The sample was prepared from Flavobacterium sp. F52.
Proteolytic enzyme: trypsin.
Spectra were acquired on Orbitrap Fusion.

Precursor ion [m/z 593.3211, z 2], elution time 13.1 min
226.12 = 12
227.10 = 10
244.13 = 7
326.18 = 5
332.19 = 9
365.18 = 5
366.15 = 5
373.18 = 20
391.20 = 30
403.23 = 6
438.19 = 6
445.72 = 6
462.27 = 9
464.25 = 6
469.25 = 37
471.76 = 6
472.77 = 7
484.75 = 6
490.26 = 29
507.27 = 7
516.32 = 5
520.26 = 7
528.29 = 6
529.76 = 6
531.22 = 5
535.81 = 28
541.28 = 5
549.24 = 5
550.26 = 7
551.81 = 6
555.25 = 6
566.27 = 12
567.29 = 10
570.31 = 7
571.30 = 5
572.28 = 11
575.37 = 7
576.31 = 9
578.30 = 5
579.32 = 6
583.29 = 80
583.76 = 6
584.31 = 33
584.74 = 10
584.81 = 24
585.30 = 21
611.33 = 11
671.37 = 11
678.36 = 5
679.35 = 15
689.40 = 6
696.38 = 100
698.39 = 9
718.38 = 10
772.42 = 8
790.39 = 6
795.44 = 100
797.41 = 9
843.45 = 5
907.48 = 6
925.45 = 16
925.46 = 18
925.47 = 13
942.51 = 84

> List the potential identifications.
DKFVLNHNAK, probability 99%

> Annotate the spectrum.
y3 332.19
y4 469.25
y5 583.29
y6 696.38
y7 795.44
y8 942.51
y8(2+) 471.76
y9(2+) 535.81
b2 244.13
b3 391.20
b4 490.26
b8(2+) 484.75
b9(2+) 520.26
y6-17 679.35
b2-18 226.12
b2-17 227.10
b3-18 373.18
a4 462.27
p-18(2+) 584.31
p-17(2+) 584.81
NHN internal 366.15

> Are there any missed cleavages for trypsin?
1, on the C-terminal side of K2.

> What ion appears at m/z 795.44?
Peak at m/z 795.44, assigned y7: the last 7 residues (VLNHNAK), charge 1+.

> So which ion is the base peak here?
m/z 696.38 is y6: the last 6 residues (LNHNAK), charge 1+.

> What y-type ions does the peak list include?
y3, y4, y5, y6, y7, y8 and y9.